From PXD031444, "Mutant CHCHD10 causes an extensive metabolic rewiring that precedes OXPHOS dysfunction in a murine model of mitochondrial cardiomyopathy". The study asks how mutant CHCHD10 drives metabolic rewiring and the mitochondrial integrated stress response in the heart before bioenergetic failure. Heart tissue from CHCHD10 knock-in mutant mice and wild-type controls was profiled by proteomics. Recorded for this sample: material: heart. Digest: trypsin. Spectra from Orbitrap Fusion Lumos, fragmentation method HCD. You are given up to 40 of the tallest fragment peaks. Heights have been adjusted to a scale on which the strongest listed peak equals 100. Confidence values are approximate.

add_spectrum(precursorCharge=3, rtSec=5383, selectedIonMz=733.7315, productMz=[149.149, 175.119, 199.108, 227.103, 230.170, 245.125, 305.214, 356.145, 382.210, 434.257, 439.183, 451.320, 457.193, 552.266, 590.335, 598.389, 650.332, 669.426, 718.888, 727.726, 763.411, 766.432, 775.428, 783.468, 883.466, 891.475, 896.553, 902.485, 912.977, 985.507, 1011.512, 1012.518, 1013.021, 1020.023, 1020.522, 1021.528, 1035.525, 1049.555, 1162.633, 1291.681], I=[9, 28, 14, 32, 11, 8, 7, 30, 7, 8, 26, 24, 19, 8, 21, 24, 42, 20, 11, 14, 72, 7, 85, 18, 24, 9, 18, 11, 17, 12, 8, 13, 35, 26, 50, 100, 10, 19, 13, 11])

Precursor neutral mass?
The m/z less the proton mass (1.00728), all multiplied by 3, is 2198.173 Da.

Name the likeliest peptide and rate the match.
[+304.2071]-ETDLQELFRPFGSISR (almost certain, 99%)

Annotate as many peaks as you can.
* 175.119 = y1
* 245.125 = y2-NH3
* 305.214 = tag ion
* 382.210 = y7²⁺
* 434.257 = b1
* 590.335 = y10²⁺
* 650.332 = b3
* 718.888 = b9²⁺
* 727.726 = precursor-H2O³⁺
* 763.411 = b4
* 775.428 = y13²⁺
* 883.466 = y15²⁺
* 891.475 = b5
* 902.485 = y8-NH3
* 912.977 = b13²⁺
* 1020.522 = b6
* 1049.555 = y9-NH3
* 1162.633 = y10-NH3
* 1291.681 = y11-NH3

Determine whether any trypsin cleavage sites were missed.
No missed sites.

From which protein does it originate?
Eukaryotic translation initiation factor 3 subunit G (Eif3g, Q9Z1D1), residues 252 to 267.